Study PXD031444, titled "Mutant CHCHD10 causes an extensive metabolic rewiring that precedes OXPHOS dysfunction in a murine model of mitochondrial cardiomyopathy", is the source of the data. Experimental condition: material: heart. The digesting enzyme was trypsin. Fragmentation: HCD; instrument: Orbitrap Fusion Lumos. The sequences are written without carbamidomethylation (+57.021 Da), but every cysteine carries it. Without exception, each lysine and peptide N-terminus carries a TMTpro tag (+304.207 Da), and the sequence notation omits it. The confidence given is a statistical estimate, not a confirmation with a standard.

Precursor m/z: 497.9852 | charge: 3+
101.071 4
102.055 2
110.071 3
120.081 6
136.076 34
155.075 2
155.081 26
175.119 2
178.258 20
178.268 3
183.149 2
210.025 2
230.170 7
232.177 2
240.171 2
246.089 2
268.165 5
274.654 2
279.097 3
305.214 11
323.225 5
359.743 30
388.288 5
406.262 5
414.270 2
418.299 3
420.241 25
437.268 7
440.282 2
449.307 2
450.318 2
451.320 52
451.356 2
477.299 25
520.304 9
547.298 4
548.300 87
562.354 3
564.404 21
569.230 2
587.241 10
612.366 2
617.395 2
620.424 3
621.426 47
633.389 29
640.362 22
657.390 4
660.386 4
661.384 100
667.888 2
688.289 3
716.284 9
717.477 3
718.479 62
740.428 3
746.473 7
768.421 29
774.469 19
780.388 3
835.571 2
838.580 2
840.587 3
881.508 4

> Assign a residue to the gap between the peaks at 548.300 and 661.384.
They sit 113.084 apart, and that matches leucine or isoleucine (L/I) (residue mass 113.084).

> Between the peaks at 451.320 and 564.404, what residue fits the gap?
A difference of 113.084 is observed; it matches leucine or isoleucine (L/I), residue mass 113.084.

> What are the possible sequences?
1. DQLIPGLK 99%

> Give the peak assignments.
101.071 immonium Q, 155.081 int. PG, 268.165 int. IPG, 305.214 tag ion, 359.743 y4++, 420.241 b1, 451.320 y1, 520.304 a2, 548.300 b2, 564.404 y2, 621.426 y3, 633.389 a3, 661.384 b3, 718.479 y4, 746.473 parent++, 774.469 b4